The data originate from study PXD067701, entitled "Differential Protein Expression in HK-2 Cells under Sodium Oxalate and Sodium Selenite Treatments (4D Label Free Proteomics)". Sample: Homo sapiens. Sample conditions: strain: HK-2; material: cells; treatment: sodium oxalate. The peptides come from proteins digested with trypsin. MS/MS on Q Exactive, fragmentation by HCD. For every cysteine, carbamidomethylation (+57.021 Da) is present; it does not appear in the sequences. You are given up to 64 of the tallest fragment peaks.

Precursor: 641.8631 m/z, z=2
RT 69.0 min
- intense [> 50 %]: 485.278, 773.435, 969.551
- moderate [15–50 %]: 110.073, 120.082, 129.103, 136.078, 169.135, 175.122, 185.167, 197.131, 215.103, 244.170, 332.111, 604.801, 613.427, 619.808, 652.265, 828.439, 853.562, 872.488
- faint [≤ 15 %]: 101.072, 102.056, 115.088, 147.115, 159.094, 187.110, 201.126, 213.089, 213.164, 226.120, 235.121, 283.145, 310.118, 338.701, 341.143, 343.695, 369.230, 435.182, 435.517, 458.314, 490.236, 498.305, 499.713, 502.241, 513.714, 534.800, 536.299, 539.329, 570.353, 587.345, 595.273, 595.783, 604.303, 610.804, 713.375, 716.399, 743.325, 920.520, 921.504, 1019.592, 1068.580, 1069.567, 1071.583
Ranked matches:
1. VDVPVGEELLGR, very strong
Modified residues: none | Calculated mass: 1281.6929 Da | Explained intensity: 36% | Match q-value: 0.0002 | Neutral mass: 1281.712 Da
Ions assigned: 175.122 -> y(1), 458.314 -> y(4), 587.345 -> y(5), 716.399 -> y(6), 773.435 -> y(7), 872.488 -> y(8), 969.551 -> y(9), 485.278 -> y(9)(2+), 534.800 -> y(10)(2+), 215.103 -> b(2), 187.110 -> a(2), 102.056 -> Imm-E